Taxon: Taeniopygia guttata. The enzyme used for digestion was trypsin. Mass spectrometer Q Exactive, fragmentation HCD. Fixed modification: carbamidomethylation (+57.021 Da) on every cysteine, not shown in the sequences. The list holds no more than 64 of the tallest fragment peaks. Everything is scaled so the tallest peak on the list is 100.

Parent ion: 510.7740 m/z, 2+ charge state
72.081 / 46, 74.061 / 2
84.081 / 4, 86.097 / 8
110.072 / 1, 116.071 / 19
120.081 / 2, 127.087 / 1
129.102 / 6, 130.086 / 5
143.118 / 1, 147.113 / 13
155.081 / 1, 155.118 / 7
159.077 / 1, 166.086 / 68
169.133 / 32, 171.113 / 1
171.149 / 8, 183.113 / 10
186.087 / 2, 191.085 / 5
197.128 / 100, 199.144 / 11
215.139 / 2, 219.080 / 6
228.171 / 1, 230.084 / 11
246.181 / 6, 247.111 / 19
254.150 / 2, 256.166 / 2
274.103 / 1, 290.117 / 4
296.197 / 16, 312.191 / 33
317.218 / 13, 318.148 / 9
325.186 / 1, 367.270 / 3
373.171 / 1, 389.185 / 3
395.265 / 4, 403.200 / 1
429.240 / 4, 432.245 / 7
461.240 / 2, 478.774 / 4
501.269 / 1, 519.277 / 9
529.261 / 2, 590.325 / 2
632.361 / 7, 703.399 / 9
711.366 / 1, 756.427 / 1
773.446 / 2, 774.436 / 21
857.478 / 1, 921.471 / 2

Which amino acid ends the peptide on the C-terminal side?
That is lysine (K).

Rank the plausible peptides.
- VM[+15.9949]AALSN[+0.9840]AVK (confident, 99%)

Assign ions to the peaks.
ion	m/z
imm(V)	72.081
imm(K-NH3)	84.081
imm(L/I)	86.097
y1-H2O	129.102
y1-NH3	130.086
y1	147.113
b2-CH4SO	183.113
y2-H2O	228.171
y2	246.181
b2	247.111
b3-CH4SO	254.150
AAL internal	256.166
SN[+0.9840]A internal	274.103
M[+15.9949]AA internal	290.117
y3	317.218
b3	318.148
b4-CH4SO	325.186
SN[+0.9840]AV internal	373.171
b4	389.185
M[+15.9949]AAL internal	403.200
y9-CH4SO 2+	429.240
y4	432.245
y9 2+	461.240
parent-CH4SO 2+	478.774
y5-H2O	501.269
y5	519.277
y6	632.361
y7	703.399
b8-CH4SO	711.366
y8-H2O	756.427
y8	774.436
y9-CH4SO	857.478
y9	921.471

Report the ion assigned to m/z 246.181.
The ion y2 gives the peak at m/z 246.181; it corresponds to the last 2 residues (VK), charge 1+.

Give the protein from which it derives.
Hemoglobin alpha, subunit D (HBAD, A0A674HCY7), residues 62 to 71.

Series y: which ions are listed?
y1, y2, y3, y4, y5, y6, y7, y8 and y9.